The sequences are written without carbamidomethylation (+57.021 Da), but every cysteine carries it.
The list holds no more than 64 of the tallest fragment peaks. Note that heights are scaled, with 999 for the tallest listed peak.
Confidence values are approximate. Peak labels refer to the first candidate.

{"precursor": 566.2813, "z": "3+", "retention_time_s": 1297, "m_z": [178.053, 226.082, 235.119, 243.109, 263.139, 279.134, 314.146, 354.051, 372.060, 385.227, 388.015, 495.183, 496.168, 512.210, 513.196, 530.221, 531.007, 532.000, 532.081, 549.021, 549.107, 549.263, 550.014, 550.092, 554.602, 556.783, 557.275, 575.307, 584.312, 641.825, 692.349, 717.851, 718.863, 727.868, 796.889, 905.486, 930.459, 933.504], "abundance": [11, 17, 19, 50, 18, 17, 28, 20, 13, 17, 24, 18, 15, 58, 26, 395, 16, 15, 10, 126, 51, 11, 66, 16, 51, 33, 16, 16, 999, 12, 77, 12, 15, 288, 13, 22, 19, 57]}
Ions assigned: 263.139 y2 +PF | 933.504 y9 | 584.312 y11^2 +PH | 641.825 y12^2 +D | 692.349 y13^2 +T | 727.868 y14^2 +A | 243.109 b2 +NQ | 314.146 b3 +A | 530.221 b5 +TD | 717.851 b14^2 | 575.307 y11-18^2 | 718.863 y14-18^2 | 226.082 b2-17 | 512.210 b5-18 | 513.196 b5-17 | 235.119 internal-PH
Candidates:
  NQATDPHPTGSSLKPF - 90%
Molecular formula: C74H113N21O25; Backbone bonds with an ion: 6 of 15; Measured neutral mass: 1695.822 Da; Order taken from the database: N1-Q2, P6-H7, P8-K14, P15-F16

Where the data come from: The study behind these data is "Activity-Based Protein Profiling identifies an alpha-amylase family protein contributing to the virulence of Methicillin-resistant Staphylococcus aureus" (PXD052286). The sample was sourced from Staphylococcus aureus. Experimental condition: strain: USA300 JE2; material: cells; medium: tryptic soy agar with 100 mM MgCl2; time: 24 h growth; extract: streptavidin enrichment of probe-labelled proteins. The enzyme used for digestion was trypsin. Measured on LTQ Orbitrap (CID).